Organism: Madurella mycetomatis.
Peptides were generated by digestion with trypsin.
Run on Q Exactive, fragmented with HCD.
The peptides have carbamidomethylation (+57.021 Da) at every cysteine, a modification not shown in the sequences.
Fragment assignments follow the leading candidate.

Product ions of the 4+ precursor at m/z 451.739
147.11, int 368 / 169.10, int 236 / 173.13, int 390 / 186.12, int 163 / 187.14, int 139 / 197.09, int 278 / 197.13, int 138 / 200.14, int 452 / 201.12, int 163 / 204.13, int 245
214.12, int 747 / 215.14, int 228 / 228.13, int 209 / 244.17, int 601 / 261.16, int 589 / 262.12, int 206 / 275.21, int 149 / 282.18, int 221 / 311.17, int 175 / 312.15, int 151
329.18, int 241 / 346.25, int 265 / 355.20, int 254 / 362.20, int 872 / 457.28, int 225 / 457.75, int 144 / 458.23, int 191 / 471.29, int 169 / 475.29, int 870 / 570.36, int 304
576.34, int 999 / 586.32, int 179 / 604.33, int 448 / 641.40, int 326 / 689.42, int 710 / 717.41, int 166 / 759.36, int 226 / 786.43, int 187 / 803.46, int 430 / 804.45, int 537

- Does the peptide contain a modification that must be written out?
  No reportable modification.

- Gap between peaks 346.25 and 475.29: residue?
  The separation is 129.04, consistent with glutamate (E) at residue mass 129.04.

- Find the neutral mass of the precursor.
  The m/z less the proton mass (1.00728), all multiplied by 4, is 1802.927 Da.

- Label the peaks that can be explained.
  475.29 -> y4; 804.45 -> y7; 604.33 -> y5; 147.11 -> y1; 346.25 -> y3; 329.18 -> int(LQS); 759.36 -> b7; 457.28 -> y4-H2O; 786.43 -> y7-H2O; 586.32 -> y5-H2O; 311.17 -> int(LQS-H2O); 717.41 -> y6; 275.21 -> y2; 457.75 -> y8-H2O²⁺

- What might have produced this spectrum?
  LKDEDSALQSLEEAKK (confidence 0.99)

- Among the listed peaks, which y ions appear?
  y1, y2, y3, y4, y5, y6 and y7.